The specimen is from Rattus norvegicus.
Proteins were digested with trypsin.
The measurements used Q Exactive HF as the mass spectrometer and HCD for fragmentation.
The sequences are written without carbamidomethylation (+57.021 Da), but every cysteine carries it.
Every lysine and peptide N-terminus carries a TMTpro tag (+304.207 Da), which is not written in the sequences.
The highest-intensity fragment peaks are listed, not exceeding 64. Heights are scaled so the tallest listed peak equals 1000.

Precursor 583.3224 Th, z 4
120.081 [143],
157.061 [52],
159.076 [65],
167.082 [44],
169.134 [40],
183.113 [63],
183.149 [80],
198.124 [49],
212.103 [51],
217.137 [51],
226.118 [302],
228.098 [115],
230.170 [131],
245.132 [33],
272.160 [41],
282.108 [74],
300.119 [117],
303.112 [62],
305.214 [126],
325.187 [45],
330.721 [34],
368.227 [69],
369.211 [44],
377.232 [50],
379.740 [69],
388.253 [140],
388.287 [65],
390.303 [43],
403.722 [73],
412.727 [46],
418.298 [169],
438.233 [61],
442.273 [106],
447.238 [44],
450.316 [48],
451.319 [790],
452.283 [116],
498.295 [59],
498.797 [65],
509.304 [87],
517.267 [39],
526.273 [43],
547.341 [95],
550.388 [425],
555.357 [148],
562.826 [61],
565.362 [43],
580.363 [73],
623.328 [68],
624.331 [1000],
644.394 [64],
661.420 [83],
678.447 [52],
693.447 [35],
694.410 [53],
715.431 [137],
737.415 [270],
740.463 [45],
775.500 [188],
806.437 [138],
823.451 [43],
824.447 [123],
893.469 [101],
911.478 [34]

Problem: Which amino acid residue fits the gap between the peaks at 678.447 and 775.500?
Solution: The interval measures 97.053 and matches proline (P), residue mass 97.053.

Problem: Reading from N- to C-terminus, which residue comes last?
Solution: Lysine (K)

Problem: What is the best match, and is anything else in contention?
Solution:
  FGDLSSASAIMGNPQVK: secure, 99%

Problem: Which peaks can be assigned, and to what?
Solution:
120.081  immonium F
159.076  SA internal
198.124  PQ-CO internal
212.103  NP internal
217.137  IM-CO internal
226.118  PQ internal
245.132  IM internal
272.160  SAI internal
303.112  MGN internal
305.214  whole tag
325.187  PQV internal
379.740  y(4)-NH3++
388.253  y(4)++
451.319  y(1)
452.283  b(1)
509.304  b(2)
550.388  y(2)
624.331  b(3)
661.420  y(3)-NH3
678.447  y(3)
737.415  b(4)
775.500  y(4)
806.437  b(5)-H2O
824.447  b(5)
893.469  b(6)-H2O
911.478  b(6)